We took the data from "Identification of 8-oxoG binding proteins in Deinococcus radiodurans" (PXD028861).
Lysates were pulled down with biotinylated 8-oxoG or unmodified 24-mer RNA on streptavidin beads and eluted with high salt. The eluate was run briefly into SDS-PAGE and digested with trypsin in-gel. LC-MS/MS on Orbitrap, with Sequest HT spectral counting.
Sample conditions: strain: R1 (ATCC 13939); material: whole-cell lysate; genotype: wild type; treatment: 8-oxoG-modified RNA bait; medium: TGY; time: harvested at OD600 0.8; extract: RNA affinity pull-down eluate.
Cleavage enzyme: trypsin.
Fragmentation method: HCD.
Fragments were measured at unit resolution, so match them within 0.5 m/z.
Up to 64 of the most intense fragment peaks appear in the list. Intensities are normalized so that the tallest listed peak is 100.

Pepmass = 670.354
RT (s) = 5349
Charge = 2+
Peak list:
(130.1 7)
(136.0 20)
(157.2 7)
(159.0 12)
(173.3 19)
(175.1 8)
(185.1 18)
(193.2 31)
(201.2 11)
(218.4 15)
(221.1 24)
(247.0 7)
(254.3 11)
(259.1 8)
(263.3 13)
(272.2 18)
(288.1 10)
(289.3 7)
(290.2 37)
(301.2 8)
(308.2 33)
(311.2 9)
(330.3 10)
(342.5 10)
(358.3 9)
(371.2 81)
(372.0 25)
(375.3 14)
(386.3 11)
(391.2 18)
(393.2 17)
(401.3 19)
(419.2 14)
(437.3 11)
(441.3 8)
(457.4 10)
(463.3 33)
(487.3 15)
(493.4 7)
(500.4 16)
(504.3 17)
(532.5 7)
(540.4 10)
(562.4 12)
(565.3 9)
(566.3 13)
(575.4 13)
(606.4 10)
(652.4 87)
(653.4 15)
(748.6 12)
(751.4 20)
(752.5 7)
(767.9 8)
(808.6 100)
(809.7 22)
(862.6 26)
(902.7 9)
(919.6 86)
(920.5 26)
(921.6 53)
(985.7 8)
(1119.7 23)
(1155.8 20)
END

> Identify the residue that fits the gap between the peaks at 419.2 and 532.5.
gap=113.3; residue=leucine or isoleucine (L/I); residue mass=113.1

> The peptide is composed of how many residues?
The peptide is 13 residues long.

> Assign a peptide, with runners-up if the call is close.
LASFLGVSGDAFR
Chance of being right: 0.99

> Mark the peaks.
  175.1 y(1)
  393.2 y(3)
  565.3 y(5)
  652.4 y(6)
  751.4 y(7)
  808.6 y(8)
  921.6 y(9)
  1155.8 y(11)
  185.1 b(2)
  272.2 b(3)
  419.2 b(4)
  532.5 b(5)
  375.3 y(3)-H2O
  254.3 b(3)-H2O
  401.3 b(4)-H2O
  391.2 a(4)
  504.3 a(5)
  653.4 y(6)+i
  752.5 y(7)+i
  809.7 y(8)+i

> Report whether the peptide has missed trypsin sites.
The peptide contains none.

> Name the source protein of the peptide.
Lipopolysaccharide biosynthesis protein, putative (DR_0444, Q9RX71), residues 186 to 198.